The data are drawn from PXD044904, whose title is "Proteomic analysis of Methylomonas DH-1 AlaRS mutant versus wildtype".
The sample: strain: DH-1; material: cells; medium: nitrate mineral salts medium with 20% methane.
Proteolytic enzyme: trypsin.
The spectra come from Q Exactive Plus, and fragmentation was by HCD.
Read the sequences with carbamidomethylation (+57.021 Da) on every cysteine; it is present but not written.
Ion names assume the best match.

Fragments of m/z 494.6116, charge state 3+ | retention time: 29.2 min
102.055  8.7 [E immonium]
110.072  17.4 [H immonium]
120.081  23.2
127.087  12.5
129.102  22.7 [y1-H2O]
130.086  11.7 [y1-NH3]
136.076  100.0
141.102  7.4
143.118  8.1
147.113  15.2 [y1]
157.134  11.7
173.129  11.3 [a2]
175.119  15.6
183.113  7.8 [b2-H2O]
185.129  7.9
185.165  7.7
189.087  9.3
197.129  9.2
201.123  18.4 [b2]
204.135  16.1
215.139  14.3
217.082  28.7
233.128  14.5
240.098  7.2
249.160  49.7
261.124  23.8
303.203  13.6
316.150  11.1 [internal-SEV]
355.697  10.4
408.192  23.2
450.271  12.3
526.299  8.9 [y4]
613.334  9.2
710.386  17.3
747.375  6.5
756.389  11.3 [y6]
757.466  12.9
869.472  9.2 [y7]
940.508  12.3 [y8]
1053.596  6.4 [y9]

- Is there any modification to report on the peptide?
  None.

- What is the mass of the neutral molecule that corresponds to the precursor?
  1480.813 Da, from (m/z − 1.00728) × 3.

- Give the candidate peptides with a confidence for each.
  ISEVLALTEHLEK, very high, 99%

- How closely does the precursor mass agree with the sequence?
  The m/z should be 494.6118 in theory, so the error is -0.5 ppm.

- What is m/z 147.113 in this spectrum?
  The peak at m/z 147.113 is assigned to y1, which represents the last residue (K), charge 1+.

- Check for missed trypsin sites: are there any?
  Zero.